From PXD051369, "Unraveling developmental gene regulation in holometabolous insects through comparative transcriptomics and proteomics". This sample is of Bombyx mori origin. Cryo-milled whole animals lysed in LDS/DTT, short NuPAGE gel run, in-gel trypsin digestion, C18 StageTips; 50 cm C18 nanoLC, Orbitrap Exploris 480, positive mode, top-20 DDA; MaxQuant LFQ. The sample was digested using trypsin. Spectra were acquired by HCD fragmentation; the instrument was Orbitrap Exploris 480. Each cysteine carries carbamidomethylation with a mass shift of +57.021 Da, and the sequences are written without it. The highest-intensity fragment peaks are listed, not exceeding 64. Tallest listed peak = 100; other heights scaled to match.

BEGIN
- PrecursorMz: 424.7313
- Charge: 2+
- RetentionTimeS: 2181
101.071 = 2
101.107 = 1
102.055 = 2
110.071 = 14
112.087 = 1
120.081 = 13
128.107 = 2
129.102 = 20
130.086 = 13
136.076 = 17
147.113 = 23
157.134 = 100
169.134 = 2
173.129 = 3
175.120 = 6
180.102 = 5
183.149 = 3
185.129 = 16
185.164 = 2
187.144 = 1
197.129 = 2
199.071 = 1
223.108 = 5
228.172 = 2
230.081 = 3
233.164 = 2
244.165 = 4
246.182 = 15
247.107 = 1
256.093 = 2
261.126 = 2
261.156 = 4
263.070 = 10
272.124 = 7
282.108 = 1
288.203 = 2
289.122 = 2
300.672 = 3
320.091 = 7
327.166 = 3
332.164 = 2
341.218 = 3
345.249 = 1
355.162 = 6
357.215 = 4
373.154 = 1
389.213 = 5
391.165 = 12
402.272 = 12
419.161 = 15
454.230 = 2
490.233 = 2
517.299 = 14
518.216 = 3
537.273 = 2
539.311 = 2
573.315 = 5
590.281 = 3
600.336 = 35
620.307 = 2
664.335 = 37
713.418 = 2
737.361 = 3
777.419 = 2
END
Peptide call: AIM[+15.9949]DGVVK
Posterior probability: 0.99
Mods: oxidation on M3 | Monoisotopic mass: 847.4473 Da | Precursor error: +0.8 ppm | Share of listed intensity explained: 69% | Cleavages seen: 7 of 7 | Residues the ladder does not order: none
Interpreted peaks: 101.107 = imm. K; 129.102 = y1-H2O; 130.086 = y1-NH3; 147.113 = y1; 157.134 = a2; 185.129 = b2; 228.172 = y2-H2O; 246.182 = y2; 261.126 = int IM[+15.9949]; 263.070 = int M[+15.9949]D; 272.124 = int DGV; 320.091 = int M[+15.9949]DG; 332.164 = b3; 345.249 = y3; 357.215 = y7-CH4SO++; 389.213 = y7++; 402.272 = y4; 419.161 = int M[+15.9949]DGV; 517.299 = y5; 600.336 = y6-CH4SO; 664.335 = y6; 713.418 = y7-CH4SO; 777.419 = y7